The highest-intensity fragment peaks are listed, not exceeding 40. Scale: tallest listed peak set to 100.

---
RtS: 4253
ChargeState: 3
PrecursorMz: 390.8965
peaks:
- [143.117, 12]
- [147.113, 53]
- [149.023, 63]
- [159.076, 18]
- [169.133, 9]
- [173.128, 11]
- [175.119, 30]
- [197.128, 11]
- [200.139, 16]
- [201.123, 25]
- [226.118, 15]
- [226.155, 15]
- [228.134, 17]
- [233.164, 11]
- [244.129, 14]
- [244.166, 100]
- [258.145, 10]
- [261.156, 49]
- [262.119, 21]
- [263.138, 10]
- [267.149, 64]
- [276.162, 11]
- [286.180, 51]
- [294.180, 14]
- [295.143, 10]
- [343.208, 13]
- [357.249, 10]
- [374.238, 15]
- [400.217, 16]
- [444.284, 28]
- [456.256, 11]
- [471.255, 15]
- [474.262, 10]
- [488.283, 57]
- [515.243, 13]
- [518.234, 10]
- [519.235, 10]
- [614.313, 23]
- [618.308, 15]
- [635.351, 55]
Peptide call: VKGDVDLSLPK
Estimated probability: 50%
Lower-ranked matches: VKGDVDISLPK, probability 50%
Observed mass: 1169.668 Da
Assignments for the leading candidate:
mz,ion
147.113,y1
244.166,y2
357.249,y3
444.284,y4
400.217,b4
614.313,b6
226.155,y2-H2O

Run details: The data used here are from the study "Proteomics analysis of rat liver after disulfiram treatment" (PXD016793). Material from Rattus norvegicus was analysed. Recorded for this sample: strain: Sprague-Dawley; material: liver; treatment: disulfiram; dose: 100 mg/kg body weight; medium: standard diet; time: 12 weeks. Digest: trypsin. For these measurements the instrument was Q Exactive and fragmentation was done by HCD.